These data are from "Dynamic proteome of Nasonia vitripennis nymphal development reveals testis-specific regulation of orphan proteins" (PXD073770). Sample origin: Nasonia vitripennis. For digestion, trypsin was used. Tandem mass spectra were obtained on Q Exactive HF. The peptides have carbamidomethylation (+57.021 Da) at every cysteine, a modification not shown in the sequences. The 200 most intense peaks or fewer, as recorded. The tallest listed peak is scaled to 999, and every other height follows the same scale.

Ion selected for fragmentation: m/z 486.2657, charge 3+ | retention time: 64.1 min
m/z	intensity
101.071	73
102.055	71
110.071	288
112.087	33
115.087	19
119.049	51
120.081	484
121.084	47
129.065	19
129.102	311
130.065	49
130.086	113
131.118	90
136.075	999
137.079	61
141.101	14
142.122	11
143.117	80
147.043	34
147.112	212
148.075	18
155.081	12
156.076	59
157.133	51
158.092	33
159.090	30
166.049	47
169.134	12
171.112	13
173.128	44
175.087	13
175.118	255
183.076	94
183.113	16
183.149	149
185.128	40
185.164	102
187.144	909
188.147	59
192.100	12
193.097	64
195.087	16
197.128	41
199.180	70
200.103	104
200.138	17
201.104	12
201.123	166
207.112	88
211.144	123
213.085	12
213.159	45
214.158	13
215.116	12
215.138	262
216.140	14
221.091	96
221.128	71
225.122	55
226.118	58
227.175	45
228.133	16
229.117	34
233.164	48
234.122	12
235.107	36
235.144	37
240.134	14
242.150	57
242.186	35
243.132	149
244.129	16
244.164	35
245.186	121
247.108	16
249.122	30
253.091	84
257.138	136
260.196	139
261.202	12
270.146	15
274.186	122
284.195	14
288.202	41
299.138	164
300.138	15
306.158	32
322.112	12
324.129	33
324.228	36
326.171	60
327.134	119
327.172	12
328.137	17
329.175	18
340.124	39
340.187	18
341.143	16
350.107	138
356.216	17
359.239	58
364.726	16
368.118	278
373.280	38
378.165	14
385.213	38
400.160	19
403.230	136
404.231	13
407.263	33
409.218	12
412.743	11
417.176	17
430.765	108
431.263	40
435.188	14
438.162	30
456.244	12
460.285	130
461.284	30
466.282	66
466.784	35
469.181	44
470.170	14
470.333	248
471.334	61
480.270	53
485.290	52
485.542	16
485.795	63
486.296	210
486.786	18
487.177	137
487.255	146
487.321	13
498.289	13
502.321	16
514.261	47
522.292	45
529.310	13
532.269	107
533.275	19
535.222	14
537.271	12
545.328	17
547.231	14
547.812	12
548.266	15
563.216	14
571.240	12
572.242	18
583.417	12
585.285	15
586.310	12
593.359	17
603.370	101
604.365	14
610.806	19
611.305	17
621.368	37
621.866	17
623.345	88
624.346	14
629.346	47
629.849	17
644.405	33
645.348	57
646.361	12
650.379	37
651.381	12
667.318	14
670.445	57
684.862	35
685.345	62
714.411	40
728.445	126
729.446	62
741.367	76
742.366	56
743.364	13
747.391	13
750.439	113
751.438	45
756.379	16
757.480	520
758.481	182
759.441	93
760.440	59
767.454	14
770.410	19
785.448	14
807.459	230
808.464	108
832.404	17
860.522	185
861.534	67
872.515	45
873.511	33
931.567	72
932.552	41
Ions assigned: 136.075 imm. Y | 120.081 imm. F | 129.102 y(1)-H2O | 147.112 y(1) | 860.522 y(7) | 260.196 y(2) | 130.086 y(1)-NH3 | 430.765 y(7)^2+ | 200.103 b(2) | 183.076 b(2)-NH3 | 101.071 imm. Q | 931.567 y(8) | 466.282 y(8)^2+ | 137.079 imm. Y M+1 | 121.084 imm. F M+1 | 629.346 y(10)^2+ | 522.292 y(4) | 714.411 internal-PIKDFL | 431.263 y(7)^2+ M+1 | 650.379 y(5) | 684.862 y(11)-NH3^2+ | 242.186 y(2)-H2O | 466.784 y(8)^2+ M+1 | 407.263 y(3) | 629.849 y(10)^2+ M+1 | 201.104 b(2) M+1 | 547.812 y(9)^2+ | 651.381 y(5) M+1 | 261.202 y(2) M+1
Shortlist:
  AQYYAPIKDFLK: 99%
Mods: none; Formula: C71H105N15O18; Mass error: -0.6 ppm; Share of listed intensity explained: 25%; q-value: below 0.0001; Order not shown by the fragments: A1-Q2, P6-I7